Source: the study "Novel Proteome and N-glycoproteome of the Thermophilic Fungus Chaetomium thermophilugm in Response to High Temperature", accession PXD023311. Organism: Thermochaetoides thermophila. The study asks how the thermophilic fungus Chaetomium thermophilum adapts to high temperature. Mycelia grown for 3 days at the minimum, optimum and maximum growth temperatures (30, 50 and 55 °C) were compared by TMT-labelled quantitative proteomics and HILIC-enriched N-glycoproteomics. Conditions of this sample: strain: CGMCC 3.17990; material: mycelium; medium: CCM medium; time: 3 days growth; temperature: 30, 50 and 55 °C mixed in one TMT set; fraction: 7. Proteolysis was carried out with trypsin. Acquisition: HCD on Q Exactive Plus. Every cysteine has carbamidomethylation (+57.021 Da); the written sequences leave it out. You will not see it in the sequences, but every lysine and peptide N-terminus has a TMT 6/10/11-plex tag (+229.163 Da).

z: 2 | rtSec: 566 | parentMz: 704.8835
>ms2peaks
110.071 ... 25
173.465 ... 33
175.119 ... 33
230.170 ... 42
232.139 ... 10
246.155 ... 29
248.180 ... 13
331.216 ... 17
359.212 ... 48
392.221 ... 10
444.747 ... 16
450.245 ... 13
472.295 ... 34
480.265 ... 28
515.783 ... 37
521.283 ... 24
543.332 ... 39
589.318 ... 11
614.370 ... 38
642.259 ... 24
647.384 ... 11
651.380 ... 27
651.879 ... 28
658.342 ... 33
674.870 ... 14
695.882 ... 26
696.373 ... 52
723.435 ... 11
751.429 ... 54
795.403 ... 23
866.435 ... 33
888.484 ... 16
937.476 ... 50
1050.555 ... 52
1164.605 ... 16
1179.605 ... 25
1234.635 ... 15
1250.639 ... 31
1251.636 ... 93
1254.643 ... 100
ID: ELAAHHAAFGR
Match confidence: almost certain, 99%
Modified residues: only the fixed ones | Molecular formula: C60[13C]4H98N19[15N]O16 | Monoisotopic mass: 1407.7574 Da | Intensity explained: 62% | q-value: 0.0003 | Neutral mass: 1407.752 Da
Fragment ions: 175.119 is y1 +R, 232.139 is y2 +G, 450.245 is y4 +AF, 521.283 is y5 +A, 658.342 is y6 +H, 795.403 is y7 +H, 866.435 is y8 +A, 937.476 is y9 +A, 1050.555 is y10 +L, 359.212 is b1 +E, 472.295 is b2 +L, 543.332 is b3 +A, 614.370 is b4 +A, 751.429 is b5 +H, 888.484 is b6 +H, 444.747 is b6^2+, 480.265 is b7^2+ +A, 515.783 is b8^2+ +A, 589.318 is b9^2+ +F, 331.216 is a1, 723.435 is a5, 695.882 is precursor-H2O^2+, 696.373 is precursor-NH3^2+, 110.071 is imm(H), 230.170 is intact tag